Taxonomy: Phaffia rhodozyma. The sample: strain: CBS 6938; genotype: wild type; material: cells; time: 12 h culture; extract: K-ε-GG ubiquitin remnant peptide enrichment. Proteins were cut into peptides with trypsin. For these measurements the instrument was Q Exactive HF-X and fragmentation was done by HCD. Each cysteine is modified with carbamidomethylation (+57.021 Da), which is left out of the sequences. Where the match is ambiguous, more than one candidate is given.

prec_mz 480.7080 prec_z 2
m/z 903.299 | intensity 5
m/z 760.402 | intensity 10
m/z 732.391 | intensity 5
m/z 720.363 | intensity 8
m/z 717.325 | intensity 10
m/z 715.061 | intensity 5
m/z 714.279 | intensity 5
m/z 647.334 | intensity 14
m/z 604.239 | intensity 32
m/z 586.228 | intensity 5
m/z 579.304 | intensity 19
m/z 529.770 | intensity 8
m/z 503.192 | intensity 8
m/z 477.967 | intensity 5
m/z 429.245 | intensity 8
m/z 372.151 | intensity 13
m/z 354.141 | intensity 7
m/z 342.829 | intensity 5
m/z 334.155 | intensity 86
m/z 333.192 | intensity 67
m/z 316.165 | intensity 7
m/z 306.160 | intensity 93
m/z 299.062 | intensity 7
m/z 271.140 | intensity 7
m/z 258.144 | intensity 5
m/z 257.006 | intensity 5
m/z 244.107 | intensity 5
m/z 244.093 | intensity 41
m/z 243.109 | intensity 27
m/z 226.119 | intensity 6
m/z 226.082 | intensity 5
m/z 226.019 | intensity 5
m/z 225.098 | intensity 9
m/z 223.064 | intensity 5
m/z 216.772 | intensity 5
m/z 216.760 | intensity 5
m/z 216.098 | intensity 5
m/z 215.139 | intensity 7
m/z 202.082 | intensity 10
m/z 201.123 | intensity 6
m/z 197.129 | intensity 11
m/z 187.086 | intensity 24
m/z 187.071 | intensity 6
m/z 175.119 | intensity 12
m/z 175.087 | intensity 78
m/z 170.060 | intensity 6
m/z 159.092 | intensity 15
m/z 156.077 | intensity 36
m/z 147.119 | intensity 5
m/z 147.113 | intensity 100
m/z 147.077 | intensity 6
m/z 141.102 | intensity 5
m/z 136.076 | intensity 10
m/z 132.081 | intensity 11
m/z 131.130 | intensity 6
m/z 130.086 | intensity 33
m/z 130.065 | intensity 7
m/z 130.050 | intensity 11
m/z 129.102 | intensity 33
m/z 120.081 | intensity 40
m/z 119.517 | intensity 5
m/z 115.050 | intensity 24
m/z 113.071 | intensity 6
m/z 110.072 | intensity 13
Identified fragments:
| m/z | ion |
|---|---|
| 156.077 | y1 |
| 243.109 | y2 |
| 372.151 | y3 |
| 503.192 | y4 |
| 604.239 | y5 |
| 717.325 | y6 |
| 115.050 | b2 |
| 244.093 | b3 |
| 225.098 | y2-H2O |
| 354.141 | y3-H2O |
| 586.228 | y5-H2O |
| 226.082 | b3-H2O |
| 216.098 | a3 |
| 110.072 | immonium H |
Sequence: GGEITMESH
Posterior probability: 99%
Modified residues: none; Chemical formula: C38H61N11O16S; Intensity explained: 21%; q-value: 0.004; Organism: Phaffia rhodozyma; Observed mass: 959.401 Da; Cleavage: one end was not made by the enzyme